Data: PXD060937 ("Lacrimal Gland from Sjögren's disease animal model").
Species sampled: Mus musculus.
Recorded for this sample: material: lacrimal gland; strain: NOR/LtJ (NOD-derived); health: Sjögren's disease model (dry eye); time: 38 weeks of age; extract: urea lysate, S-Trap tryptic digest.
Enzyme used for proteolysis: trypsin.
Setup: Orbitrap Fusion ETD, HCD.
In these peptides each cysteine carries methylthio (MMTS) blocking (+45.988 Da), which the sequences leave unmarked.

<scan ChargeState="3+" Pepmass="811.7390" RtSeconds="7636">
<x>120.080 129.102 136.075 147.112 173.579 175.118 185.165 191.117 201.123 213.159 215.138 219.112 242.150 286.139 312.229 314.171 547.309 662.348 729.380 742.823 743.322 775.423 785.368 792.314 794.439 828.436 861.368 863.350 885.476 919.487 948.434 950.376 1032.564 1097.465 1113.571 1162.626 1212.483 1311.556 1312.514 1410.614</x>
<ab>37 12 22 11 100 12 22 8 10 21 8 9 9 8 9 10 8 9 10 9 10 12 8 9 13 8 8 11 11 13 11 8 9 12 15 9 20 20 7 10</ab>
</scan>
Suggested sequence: KEDVGTVVGIDLGTTYSCVGVFK, fairly high
Mods: only the fixed ones | Calculated mass: 2432.1967 Da | Precursor mass error: -0.6 ppm | Matched intensity: 27% | From protein: Endoplasmic reticulum chaperone BiP (Hspa5, P20029) | Residues: 25-47 | Protein's organism: Mus musculus | Neutral mass: 2432.195 Da
Peak labels: 120.080 is immonium F, 129.102 is y1-H2O, 136.075 is immonium Y, 147.112 is y1, 286.139 is internal-GID, 729.380 is b7, 785.368 is y7, 828.436 is b8, 885.476 is b9, 948.434 is y8, 1113.571 is b11